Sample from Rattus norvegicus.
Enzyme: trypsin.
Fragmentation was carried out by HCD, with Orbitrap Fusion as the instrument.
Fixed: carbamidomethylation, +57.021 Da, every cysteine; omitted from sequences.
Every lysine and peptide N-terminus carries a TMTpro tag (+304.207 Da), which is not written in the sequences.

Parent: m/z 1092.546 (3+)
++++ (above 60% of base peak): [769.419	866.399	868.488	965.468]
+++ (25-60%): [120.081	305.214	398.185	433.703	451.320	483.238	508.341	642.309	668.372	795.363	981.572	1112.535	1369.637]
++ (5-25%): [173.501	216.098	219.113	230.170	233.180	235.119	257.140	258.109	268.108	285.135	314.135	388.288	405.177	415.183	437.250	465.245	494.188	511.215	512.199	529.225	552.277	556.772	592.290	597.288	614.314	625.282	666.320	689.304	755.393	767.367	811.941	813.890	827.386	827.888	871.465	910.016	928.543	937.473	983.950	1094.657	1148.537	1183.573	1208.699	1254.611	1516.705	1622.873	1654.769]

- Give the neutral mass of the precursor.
  Applying (m/z − 1.00728) × 3 yields 3274.616 Da.

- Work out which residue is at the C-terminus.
  Lysine, symbol K.

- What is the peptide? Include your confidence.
  * CSNEAVFAADFHPTDTNIIVTCGK 99%

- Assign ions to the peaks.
  y1 = 451.320 | y2 = 508.341 | y3 = 668.372 | y4 = 769.419 | y5 = 868.488 | y6 = 981.572 | y7 = 1094.657 | y8 = 1208.699 | y12 = 1622.873 | y12++ = 811.941 | b1 = 465.245 | b2 = 552.277 | b3 = 666.320 | b4 = 795.363 | b5 = 866.399 | b6 = 965.468 | b7 = 1112.535 | b8 = 1183.573 | b9 = 1254.611 | b10 = 1369.637 | b11 = 1516.705 | b12++ = 827.386 | b15++ = 983.950 | y13-H2O++ = 871.465 | a1 = 437.250 | a4 = 767.367 | a6 = 937.473 | int. TN = 216.098 | int. FA = 219.113 | int. HP = 235.119 | int. FH-CO = 257.140 | int. AAD = 258.109 | int. FH = 285.135 | int. PTD = 314.135 | int. FAAD = 405.177 | int. PTDT = 415.183 | int. FHPT = 483.238 | int. PTDTN = 529.225 | int. PTDTNI = 642.309 | immonium F = 120.081 | tag ion = 305.214 | b12++ isotope = 827.888

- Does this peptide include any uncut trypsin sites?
  No missed cleavages.